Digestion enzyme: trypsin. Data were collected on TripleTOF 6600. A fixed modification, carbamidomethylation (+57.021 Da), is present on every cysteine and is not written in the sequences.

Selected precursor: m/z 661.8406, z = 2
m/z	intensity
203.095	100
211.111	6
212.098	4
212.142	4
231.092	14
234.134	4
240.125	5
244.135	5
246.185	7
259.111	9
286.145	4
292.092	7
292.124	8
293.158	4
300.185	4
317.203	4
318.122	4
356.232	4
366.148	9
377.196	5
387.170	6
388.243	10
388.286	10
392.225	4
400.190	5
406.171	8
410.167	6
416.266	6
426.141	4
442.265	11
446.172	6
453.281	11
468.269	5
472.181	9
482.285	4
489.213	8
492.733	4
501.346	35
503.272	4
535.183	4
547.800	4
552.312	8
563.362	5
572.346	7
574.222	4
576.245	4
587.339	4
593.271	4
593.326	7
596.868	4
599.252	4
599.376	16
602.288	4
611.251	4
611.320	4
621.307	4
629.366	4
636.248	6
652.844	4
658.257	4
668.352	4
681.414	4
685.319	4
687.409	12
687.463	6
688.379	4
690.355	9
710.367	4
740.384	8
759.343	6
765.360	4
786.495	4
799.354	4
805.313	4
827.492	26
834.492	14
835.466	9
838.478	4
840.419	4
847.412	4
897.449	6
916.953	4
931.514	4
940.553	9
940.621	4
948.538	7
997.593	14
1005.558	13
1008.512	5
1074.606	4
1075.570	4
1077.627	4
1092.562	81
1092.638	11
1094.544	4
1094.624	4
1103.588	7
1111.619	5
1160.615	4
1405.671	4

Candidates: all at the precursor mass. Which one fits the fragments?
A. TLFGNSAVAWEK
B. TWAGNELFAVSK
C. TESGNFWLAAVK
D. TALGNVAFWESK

C fits best. Tally of matched b and y ions: 1 for A, 1 for B, 14 for C and 1 for D.

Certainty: confident
Fragment annotation:
a2: 203.095
y10: 1092.562
y5: 501.346
b2: 231.092
y7: 834.492
y9: 1005.558
y6: 687.409
y4: 388.243
b5-NH3: 472.181
b5: 489.213
int SGNF: 406.171
y8: 948.538
y2: 246.185
b6: 636.248
prec-H2O 2+: 652.844
y8-NH3: 931.514
y9 2+: 503.272
y10-NH3: 1075.570
b3: 318.122
y10-H2O: 1074.606
y3-NH3: 300.185
y11-H2O 2+: 602.288
y11 2+: 611.320
b7-NH3: 805.313